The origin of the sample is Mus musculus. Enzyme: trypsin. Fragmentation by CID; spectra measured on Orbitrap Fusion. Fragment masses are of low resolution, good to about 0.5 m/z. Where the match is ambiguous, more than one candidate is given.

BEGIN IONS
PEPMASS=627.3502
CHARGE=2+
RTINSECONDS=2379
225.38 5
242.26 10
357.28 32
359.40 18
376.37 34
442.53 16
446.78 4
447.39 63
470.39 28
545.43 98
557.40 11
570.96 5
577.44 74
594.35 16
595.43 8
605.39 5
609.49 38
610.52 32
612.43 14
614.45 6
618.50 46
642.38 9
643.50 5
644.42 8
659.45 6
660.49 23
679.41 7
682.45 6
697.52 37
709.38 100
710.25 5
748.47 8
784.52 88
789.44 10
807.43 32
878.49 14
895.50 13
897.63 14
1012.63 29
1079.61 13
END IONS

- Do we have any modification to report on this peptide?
  Yes. Present: a TMT 6/10/11-plex tag on K9.

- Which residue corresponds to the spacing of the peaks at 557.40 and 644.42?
  The match is serine (S): gap 87.02, residue mass 87.03.

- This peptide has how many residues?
  9 residues.

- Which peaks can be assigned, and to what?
  b2-NH3: 225.38
b2: 242.26
b3: 357.28
y1-NH3: 359.40
y1: 376.37
y2: 447.39
b4: 470.39
b5: 557.40
y8(2+): 570.96
y3: 610.52
precursor-H2O(2+): 618.50
b6: 644.42
y4-H2O: 679.41
y4: 697.52
y5: 784.52
b7-H2O: 789.44
b7: 807.43
b8: 878.49
y6: 897.63
y7: 1012.63

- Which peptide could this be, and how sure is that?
  LQDISSYAK[TMT6plex]
Confidence in the match: confident

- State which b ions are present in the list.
  b2, b3, b4, b5, b6, b7 and b8.

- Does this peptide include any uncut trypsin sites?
  There are none.